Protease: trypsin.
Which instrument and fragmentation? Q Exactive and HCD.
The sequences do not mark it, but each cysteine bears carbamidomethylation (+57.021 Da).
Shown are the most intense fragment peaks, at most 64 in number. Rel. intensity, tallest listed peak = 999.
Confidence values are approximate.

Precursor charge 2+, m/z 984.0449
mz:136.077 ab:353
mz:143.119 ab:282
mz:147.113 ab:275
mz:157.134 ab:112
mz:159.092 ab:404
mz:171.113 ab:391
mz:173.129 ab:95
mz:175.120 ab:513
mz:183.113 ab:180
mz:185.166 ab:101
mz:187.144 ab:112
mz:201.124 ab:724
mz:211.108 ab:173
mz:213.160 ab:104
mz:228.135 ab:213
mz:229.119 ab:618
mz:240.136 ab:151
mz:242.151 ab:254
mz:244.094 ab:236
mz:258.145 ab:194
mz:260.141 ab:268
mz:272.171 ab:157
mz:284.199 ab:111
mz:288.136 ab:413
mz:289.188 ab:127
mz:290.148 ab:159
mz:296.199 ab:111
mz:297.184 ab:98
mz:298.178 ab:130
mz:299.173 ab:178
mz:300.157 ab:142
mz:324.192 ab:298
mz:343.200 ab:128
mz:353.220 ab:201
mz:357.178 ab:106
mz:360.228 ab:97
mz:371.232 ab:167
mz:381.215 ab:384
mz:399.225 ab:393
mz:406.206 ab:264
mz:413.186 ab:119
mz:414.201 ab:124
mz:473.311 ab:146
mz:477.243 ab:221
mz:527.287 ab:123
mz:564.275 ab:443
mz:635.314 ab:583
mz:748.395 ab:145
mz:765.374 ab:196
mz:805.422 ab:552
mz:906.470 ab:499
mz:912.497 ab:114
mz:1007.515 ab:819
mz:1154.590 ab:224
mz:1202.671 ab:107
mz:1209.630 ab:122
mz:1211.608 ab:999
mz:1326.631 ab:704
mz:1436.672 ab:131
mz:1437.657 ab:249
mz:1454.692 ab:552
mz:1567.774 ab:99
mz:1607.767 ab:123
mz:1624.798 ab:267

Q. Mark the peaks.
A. {"147.113": "y1", "360.228": "y3", "473.311": "y4", "1202.671": "y10", "171.113": "b2", "258.145": "b3", "371.232": "b4", "912.497": "b9", "1209.630": "b12", "343.200": "y3-17", "240.136": "b3-18", "353.220": "b4-18", "143.119": "a2", "159.092": "imm. W"}

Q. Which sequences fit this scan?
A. VASIVASHFAPEWVLNVK, probability 99%
Looks chimeric with: EVIGLQDGFTTGLASAGSSR, 2+, precursor 983.50. Ions: y1 175.120, b2 229.119, b4 399.225, y4 406.206, y5 477.243, y6 564.275, y7 635.314, y8 748.395, y9 805.422, y10 906.470, y11 1007.515, y12 1154.590, y13 1211.608, y14 1326.631, y15 1454.692, y16 1567.774, y17 1624.798